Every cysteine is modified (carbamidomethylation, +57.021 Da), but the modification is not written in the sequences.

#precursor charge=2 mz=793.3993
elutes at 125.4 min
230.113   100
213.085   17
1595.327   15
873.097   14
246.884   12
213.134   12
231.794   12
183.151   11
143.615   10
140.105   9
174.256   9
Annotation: b3+ +GTA = 230.113
Peptide: GTAAESGEEAARAIPR
Reliability: tentative
Runners-up: none found
Neutral mass: 1584.784 Da

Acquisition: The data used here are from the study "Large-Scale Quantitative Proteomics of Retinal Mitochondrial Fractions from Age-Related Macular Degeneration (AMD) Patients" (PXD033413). Origin (species): Homo sapiens. Recorded for this sample: material: retinal pigment epithelium, organelle-enriched fraction; clinical group: early AMD (Minnesota Grading System stage 2). Enzymatic digestion was performed using trypsin. Mass spectrometer used: Orbitrap Fusion Lumos.